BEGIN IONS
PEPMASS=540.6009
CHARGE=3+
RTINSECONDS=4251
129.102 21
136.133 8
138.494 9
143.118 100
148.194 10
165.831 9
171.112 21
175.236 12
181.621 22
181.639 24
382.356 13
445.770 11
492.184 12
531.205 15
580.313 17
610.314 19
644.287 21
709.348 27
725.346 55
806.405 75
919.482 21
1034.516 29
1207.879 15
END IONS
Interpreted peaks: {"580.31": "y4", "709.35": "y5 +E", "806.41": "y6 +P", "919.48": "y7 +L", "1034.52": "y8 +D", "610.31": "y10^2 +GK", "725.35": "y12^2 +DD", "171.11": "b2 +GI", "143.12": "a2"}
Leading candidate: GIDDGKDLPEEYLR
Assignment confidence: 0.99
Not ruled out: n/a
Modified residues: none
Bonds covered: 7 of 13

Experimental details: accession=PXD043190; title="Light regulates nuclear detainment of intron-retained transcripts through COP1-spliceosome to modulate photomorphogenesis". Organism: Arabidopsis thaliana. Enzymatic digestion was performed using trypsin. The mass spectrometer used was Orbitrap Fusion, with HCD as the fragmentation method.